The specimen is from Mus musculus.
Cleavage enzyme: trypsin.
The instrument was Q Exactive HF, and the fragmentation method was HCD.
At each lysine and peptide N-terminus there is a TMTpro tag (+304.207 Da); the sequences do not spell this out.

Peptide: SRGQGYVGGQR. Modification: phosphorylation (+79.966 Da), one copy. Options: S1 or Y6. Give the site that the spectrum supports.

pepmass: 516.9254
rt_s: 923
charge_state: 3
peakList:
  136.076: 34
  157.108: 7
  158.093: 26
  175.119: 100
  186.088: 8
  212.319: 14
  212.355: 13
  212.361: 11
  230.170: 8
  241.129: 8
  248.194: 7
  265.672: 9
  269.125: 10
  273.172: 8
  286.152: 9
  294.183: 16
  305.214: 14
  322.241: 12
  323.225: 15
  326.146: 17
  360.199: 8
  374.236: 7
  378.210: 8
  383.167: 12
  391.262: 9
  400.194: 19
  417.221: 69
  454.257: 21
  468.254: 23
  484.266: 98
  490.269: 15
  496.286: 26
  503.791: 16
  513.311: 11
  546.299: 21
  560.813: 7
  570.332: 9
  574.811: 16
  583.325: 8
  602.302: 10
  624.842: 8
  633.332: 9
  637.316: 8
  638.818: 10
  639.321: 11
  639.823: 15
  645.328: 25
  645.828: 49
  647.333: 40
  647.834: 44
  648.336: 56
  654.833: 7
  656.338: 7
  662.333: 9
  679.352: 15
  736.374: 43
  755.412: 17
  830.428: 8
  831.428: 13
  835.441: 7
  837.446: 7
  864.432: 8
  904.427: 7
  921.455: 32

Answer: S1 (S[Phospho]RGQGYVGGQR). Fits S1, not Y6: y6 at 679.352, y7 at 736.374 and y9 at 921.455.

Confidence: confident
Peak annotations:
136.076,immonium Y
157.108,y1-H2O
158.093,y1-NH3
175.119,y1
186.088,int. GQ
265.672,b2-H3PO4²⁺
286.152,y2-NH3
294.183,b3-H3PO4²⁺
305.214,cleaved tag
360.199,y3
400.194,y4-NH3
417.221,y4
468.254,b6-H3PO4²⁺
484.266,prec-H3PO4³⁺
546.299,b8-H3PO4²⁺
574.811,b9-H3PO4²⁺
679.352,y6
736.374,y7
864.432,y8
904.427,y9-NH3
921.455,y9